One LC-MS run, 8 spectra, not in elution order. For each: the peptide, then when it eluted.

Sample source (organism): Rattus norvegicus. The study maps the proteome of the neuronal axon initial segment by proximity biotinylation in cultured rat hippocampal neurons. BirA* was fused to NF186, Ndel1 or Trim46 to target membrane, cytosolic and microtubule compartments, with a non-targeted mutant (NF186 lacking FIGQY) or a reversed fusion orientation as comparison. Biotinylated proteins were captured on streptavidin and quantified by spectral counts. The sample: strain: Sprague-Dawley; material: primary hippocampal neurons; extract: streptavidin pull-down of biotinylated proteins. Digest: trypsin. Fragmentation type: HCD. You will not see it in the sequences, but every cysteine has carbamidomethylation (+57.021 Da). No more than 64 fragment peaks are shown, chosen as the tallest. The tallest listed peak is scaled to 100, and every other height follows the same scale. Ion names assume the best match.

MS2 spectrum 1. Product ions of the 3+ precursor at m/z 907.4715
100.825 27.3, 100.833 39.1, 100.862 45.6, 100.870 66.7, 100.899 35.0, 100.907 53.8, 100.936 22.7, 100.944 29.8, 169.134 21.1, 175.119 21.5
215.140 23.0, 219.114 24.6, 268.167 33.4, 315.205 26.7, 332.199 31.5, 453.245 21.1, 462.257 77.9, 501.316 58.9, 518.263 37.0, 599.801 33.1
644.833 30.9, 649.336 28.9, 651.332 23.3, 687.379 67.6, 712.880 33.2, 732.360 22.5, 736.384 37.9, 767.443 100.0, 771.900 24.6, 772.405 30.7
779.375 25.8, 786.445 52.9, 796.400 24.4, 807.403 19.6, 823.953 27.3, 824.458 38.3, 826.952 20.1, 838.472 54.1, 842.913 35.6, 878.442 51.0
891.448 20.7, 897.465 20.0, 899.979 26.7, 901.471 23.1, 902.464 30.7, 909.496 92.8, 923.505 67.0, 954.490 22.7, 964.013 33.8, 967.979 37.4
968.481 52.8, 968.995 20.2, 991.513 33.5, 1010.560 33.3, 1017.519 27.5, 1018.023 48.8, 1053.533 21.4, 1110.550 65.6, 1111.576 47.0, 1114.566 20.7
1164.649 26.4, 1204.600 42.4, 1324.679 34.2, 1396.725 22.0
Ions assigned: 175.119 -> y1, 453.245 -> y8-H2O++, 462.257 -> y8++, 501.316 -> y4, 599.801 -> b11++, 649.336 -> b12++, 687.379 -> y6, 779.375 -> b7-NH3, 786.445 -> y7, 796.400 -> b7, 807.403 -> b15++, 842.913 -> b16++, 901.471 -> parent-H2O+++, 923.505 -> y8, 954.490 -> y18-NH3++, 967.979 -> b18++, 968.481 -> b18++ 13C, 1017.519 -> b19++, 1018.023 -> b19++ 13C, 1110.550 -> b21++, 1164.649 -> y11, 1324.679 -> y12, 1396.725 -> b13
Proposed sequence: VQAERPDTMLGVVCGALHVADVNLR
Confidence: 98%
Recorded at 82.1 min

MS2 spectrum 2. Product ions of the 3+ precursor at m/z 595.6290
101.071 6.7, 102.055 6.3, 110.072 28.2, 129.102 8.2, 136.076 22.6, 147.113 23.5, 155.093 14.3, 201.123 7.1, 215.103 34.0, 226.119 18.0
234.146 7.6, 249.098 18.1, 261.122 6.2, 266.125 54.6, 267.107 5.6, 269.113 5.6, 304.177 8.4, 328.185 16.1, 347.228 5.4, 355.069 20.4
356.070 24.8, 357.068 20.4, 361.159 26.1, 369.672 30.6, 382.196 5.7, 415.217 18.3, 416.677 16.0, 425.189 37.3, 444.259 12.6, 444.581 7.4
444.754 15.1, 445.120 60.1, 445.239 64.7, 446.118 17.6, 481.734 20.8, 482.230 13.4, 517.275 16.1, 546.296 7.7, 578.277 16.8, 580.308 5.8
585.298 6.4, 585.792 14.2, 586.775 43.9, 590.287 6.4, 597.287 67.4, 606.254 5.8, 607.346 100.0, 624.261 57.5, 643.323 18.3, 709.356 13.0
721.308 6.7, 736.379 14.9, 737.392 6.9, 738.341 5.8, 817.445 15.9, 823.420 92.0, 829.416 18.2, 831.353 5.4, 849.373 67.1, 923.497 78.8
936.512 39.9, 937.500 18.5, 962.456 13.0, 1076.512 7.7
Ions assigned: 101.071 -> immonium Q, 102.055 -> immonium E, 110.072 -> immonium H, 129.102 -> y1-H2O, 136.076 -> immonium Y, 147.113 -> y1, 201.123 -> a2, 226.119 -> internal PQ, 234.146 -> y2, 249.098 -> internal HE-H2O, 261.122 -> internal PY, 267.107 -> internal HE, 304.177 -> y5++, 347.228 -> y3, 361.159 -> b6++, 416.677 -> b7-NH3++, 425.189 -> b7++, 481.734 -> b8++, 606.254 -> b5-H2O, 607.346 -> y5, 624.261 -> b5, 721.308 -> b6, 736.379 -> y6, 823.420 -> y7, 831.353 -> b7-H2O, 849.373 -> b7, 936.512 -> y8, 962.456 -> b8
Proposed sequence: LDHEEPQLSEPYLSK
Confidence: 99%
Recorded at 53.0 min

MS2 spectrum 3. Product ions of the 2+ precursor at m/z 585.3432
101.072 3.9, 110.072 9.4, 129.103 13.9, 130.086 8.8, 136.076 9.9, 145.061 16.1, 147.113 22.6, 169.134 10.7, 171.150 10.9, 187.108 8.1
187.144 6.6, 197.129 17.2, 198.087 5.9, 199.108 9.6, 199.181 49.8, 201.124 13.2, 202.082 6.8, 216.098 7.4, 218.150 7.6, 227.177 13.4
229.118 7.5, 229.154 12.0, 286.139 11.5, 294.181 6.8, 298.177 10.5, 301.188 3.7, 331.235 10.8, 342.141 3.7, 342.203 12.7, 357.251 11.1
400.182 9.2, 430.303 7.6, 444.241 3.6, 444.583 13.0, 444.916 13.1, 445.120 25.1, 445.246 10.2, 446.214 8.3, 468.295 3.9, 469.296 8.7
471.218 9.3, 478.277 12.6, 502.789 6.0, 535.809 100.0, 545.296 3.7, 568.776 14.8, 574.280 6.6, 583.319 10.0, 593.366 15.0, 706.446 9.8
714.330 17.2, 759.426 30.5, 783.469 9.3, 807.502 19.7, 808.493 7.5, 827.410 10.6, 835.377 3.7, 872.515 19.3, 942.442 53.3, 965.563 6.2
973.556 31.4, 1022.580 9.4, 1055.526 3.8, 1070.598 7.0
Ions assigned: 129.103 -> y1-H2O, 130.086 -> y1-NH3, 147.113 -> y1, 169.134 -> a2, 197.129 -> b2, 298.177 -> b3, 357.251 -> y3, 478.277 -> y9-H2O++, 535.809 -> y10++, 759.426 -> y7, 872.515 -> y8, 973.556 -> y9
Proposed sequence: VPTITEATPIK
Confidence: 99%
Recorded at 52.8 min

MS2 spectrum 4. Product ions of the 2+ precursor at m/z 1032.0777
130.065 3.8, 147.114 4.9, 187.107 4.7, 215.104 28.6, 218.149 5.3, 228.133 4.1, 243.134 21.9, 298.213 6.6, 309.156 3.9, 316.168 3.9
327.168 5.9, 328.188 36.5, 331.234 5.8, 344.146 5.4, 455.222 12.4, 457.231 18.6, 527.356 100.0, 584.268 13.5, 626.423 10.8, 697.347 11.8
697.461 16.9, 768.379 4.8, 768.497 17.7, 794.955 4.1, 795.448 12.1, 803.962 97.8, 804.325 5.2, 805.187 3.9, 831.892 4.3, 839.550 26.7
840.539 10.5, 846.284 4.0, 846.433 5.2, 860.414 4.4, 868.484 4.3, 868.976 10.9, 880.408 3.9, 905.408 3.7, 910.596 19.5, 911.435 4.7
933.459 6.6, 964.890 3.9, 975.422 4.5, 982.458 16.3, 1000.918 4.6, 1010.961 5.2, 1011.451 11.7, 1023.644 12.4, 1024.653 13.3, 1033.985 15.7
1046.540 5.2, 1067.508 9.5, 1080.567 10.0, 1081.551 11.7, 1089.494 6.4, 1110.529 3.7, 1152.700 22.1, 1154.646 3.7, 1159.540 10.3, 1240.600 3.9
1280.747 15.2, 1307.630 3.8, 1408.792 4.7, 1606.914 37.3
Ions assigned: 147.114 -> y1, 187.107 -> a2, 215.104 -> b2, 218.149 -> y2, 243.134 -> internal LE, 309.156 -> internal PTQ-H2O, 327.168 -> internal PTQ, 328.188 -> b3, 331.234 -> y3, 455.222 -> internal PTQQ, 457.231 -> b4, 527.356 -> y5, 584.268 -> internal PTQQE, 626.423 -> y6, 697.347 -> internal PTQQEL, 697.461 -> y7, 768.497 -> y8, 794.955 -> y16-H2O++, 795.448 -> y16-NH3++, 803.962 -> y16++, 868.484 -> y17++, 911.435 -> b8, 1023.644 -> y11, 1024.653 -> y11 13C, 1152.700 -> y12, 1280.747 -> y13, 1606.914 -> y16
Proposed sequence: DVLEPTQQELAAAAVPVLAK
Confidence: 99%
Recorded at 81.7 min

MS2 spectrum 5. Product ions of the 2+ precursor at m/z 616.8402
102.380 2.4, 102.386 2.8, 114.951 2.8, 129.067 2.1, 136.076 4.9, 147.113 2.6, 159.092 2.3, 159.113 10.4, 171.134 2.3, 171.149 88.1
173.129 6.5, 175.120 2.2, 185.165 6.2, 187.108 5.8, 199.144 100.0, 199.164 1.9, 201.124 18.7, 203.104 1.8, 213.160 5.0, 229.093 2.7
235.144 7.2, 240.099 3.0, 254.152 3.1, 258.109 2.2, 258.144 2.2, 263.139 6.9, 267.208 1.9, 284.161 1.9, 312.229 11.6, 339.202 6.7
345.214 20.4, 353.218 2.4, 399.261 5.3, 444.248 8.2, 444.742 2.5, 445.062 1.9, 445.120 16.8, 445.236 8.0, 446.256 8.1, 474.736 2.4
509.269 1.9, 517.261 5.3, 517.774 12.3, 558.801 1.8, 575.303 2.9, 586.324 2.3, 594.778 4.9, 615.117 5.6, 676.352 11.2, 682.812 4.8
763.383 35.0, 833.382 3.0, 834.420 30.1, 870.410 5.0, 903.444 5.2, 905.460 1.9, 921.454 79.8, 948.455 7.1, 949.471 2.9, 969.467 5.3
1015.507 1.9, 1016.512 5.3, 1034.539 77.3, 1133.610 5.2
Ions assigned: 147.113 -> y1, 171.149 -> a2, 173.129 -> internal IS-CO, 185.165 -> internal VI-CO, 199.144 -> b2, 201.124 -> internal IS, 213.160 -> internal VI, 312.229 -> b3, 345.214 -> y3, 399.261 -> b4, 446.256 -> y4, 517.774 -> y10++, 575.303 -> y5, 676.352 -> y6, 763.383 -> y7, 834.420 -> y8, 903.444 -> y9-H2O, 921.454 -> y9, 1034.539 -> y10, 1133.610 -> y11
Proposed sequence: VVISASTETPTK
Confidence: 99%
Recorded at 40.5 min

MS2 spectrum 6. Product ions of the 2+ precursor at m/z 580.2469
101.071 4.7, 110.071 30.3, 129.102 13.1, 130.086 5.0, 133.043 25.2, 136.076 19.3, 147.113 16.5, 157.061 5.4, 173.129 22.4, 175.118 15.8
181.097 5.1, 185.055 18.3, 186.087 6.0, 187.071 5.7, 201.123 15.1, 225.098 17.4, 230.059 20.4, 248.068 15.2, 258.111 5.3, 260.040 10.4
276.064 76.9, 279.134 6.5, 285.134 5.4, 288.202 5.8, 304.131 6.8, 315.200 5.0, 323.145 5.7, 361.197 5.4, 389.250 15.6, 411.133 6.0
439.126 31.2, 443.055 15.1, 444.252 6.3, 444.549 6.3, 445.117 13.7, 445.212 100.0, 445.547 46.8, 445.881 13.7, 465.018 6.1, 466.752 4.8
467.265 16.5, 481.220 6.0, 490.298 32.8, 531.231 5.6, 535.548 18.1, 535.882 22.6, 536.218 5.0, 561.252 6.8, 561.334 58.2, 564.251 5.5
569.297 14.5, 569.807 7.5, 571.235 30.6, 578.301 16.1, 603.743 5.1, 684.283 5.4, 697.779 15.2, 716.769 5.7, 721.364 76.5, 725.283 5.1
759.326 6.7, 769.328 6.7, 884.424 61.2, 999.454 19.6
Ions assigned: 133.043 -> a1, 136.076 -> immonium Y, 175.118 -> y1, 248.068 -> a2, 276.064 -> b2, 288.202 -> y2, 389.250 -> y3, 411.133 -> a3, 439.126 -> b3, 490.298 -> y4, 561.334 -> y5, 571.235 -> parent-H2O++, 721.364 -> y6, 884.424 -> y7, 999.454 -> y8
Proposed sequence: CDYCATTLR
Confidence: 99%
Recorded at 39.9 min

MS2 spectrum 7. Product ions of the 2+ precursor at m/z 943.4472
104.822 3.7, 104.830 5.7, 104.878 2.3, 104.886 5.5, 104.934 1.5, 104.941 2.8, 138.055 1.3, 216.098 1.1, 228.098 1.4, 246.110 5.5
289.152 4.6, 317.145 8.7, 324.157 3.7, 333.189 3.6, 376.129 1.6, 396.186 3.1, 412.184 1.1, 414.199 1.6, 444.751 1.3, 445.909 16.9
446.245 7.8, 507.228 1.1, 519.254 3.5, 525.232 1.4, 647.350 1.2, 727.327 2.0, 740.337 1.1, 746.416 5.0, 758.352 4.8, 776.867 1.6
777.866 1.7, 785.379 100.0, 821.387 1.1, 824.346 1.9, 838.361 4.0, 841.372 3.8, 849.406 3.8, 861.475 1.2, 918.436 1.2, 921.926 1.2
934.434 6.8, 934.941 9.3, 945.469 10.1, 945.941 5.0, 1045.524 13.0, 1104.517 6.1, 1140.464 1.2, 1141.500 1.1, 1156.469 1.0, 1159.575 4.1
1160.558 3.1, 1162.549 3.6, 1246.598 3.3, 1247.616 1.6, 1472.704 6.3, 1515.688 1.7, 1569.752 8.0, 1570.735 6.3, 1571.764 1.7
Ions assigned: 216.098 -> internal SGA, 228.098 -> b3-H2O, 246.110 -> b3, 289.152 -> a4, 317.145 -> b4, 324.157 -> internal PPE, 333.189 -> y3, 396.186 -> b5-H2O, 414.199 -> b5, 519.254 -> y5, 525.232 -> internal PPESN, 647.350 -> y6, 727.327 -> b8, 746.416 -> y7, 776.867 -> y15-NH3++, 785.379 -> y15++, 824.346 -> b9-NH3, 841.372 -> b9, 849.406 -> y17++, 934.434 -> parent-H2O++, 934.941 -> parent-NH3++, 1045.524 -> y10, 1159.575 -> y11, 1246.598 -> y12, 1472.704 -> y14, 1569.752 -> y15
Proposed sequence: TSGAPPESNPSDVKGEGTR
Confidence: 99%
Recorded at 23.9 min

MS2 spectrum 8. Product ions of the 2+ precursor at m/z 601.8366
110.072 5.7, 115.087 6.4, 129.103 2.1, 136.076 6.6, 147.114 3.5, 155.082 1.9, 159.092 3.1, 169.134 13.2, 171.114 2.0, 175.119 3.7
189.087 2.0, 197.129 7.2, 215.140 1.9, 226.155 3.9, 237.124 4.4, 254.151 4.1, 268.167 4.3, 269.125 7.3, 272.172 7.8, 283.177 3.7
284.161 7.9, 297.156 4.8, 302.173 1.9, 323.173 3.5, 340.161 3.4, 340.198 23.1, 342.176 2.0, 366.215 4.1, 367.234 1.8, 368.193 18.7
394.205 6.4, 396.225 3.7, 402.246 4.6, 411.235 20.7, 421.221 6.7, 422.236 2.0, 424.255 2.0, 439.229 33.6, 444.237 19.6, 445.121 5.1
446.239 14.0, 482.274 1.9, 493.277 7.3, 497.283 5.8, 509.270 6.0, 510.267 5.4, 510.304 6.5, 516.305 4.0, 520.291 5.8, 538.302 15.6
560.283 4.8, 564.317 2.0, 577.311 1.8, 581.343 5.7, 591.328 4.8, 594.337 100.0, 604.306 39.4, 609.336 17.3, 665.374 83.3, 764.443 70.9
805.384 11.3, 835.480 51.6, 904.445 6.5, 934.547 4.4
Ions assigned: 155.082 -> internal GP, 169.134 -> internal PV-CO, 171.114 -> internal VA, 175.119 -> y1, 197.129 -> internal PV, 254.151 -> internal GPV, 268.167 -> internal PVA, 269.125 -> b4, 272.172 -> y2, 323.173 -> internal PPQ, 340.198 -> a5, 367.234 -> internal PVAV, 368.193 -> b5, 411.235 -> a6, 421.221 -> b6-H2O, 439.229 -> b6, 497.283 -> y4, 510.304 -> a7, 516.305 -> y10++, 520.291 -> b7-H2O, 538.302 -> b7, 577.311 -> y5-NH3, 581.343 -> a8, 591.328 -> b8-H2O, 594.337 -> y5, 609.336 -> b8, 665.374 -> y6, 764.443 -> y7, 835.480 -> y8, 934.547 -> y9
Proposed sequence: GGGPVAVAPPQPR
Confidence: 99%
Recorded at 43.9 min